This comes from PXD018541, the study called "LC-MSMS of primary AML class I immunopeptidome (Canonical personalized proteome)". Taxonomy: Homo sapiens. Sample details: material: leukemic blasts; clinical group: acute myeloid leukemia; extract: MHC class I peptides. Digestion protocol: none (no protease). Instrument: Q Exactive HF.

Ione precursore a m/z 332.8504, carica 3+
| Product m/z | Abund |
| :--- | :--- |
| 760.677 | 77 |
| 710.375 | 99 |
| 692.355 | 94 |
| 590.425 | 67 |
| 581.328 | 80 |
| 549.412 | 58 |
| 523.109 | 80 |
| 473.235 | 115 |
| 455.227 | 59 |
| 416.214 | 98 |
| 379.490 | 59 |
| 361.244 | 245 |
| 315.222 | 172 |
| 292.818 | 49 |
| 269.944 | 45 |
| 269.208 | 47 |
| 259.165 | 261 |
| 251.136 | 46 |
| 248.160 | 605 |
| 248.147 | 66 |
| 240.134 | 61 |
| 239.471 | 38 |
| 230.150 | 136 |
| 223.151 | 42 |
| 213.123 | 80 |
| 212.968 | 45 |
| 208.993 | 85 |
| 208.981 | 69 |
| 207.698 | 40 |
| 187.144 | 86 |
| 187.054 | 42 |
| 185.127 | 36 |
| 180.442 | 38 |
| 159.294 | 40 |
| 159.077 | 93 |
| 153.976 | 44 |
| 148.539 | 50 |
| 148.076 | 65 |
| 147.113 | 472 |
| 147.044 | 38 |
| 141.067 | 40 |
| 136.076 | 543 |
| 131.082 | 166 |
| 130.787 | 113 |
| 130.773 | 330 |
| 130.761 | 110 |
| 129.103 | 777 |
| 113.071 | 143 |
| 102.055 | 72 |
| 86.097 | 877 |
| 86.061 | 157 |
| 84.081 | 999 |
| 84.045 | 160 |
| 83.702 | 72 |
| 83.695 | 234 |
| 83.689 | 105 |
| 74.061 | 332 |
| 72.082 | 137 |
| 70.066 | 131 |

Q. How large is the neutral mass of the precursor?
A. From (m/z − 1.00728) × 3 we get 995.529 Da.

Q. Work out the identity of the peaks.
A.
mz,ion
147.113,y1
74.061,y1^2+
248.160,y2
361.244,y3
581.328,y5
710.375,y6
159.077,b2
416.214,b4
473.235,b5
129.103,y1-H2O
230.150,y2-H2O
692.355,y6-H2O
141.067,b2-H2O
455.227,b5-H2O
131.082,a2
84.045,immonium E-H2O
84.081,immonium K-NH3
86.097,immonium L/I
102.055,immonium E
136.076,immonium Y

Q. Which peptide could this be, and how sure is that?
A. GTKEGYLTK
How sure: confident

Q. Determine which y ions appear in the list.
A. y1, y2, y3, y5 and y6.

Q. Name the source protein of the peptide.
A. Dual adapter for phosphotyrosine and 3-phosphotyrosine and 3-phosphoinositide (DAPP1, Q9UN19), residues 165 to 173.

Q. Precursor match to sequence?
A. That is an error of +0.6 ppm, since the calculated m/z is 332.8502.